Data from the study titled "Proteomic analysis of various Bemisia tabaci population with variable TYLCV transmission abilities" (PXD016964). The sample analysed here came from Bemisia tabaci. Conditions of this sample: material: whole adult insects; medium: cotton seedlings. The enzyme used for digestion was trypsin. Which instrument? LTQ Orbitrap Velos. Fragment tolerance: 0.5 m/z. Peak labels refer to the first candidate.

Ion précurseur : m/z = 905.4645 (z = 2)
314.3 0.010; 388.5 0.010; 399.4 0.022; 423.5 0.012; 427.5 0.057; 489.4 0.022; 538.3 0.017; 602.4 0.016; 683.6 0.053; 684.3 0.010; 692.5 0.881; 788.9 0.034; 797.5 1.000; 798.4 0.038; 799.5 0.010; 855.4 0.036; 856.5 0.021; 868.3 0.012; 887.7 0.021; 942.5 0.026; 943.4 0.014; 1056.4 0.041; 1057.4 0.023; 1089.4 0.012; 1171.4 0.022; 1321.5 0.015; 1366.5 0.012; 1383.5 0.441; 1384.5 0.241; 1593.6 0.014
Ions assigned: 489.4 y(5); 602.4 y(6); 855.4 y(9); 942.5 y(10); 1056.4 y(11); 1171.4 y(12); 1383.5 y(14); 692.5 y(14) 2+; 797.5 y(16) 2+; 868.3 b(8); 1321.5 b(13); 399.4 a(4); 856.5 y(9) isotope; 943.4 y(10) isotope; 1057.4 y(11) isotope; 1384.5 y(14) isotope
Leading candidate: SEPIPDDNSGPVITAVAK
Est. probability: 99%
Modified residues: none | Theoretical neutral mass: 1808.9156 Da | Intensity explained: 90% | Cleavages seen: 8 of 17 | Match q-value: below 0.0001 | Source protein: Protein disulfide-isomerase (BEMITA_LOCUS10188, A0A9P0F4F9) | Position in protein: 354-371 | Precursor neutral mass: 1808.914 Da | Residues the ladder does not order: S1-E2, P3-I4, P5-D6, G10-V12, T14-K18